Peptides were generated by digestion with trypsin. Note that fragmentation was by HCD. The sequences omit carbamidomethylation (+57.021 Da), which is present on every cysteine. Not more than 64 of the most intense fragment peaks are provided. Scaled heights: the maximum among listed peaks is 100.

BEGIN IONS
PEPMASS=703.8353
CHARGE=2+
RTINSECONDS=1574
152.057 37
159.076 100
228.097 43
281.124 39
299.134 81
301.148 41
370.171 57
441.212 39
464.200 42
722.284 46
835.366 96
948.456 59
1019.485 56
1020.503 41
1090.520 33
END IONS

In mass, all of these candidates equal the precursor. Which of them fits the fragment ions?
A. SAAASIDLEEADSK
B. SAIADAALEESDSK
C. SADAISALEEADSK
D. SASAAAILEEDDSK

SASAAAILEEDDSK (D). Ion types: b and y; matched: 3 for A, 1 for B, 1 for C and 7 for D.

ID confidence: 0.99
What each peak is: y4 = 464.200 | y6 = 722.284 | y7 = 835.366 | y8 = 948.456 | y9 = 1019.485 | y10 = 1090.520 | b2 = 159.076 | b3-H2O = 228.097 | b4-H2O = 299.134 | b5-H2O = 370.171 | b6-H2O = 441.212 | internal ASAA = 301.148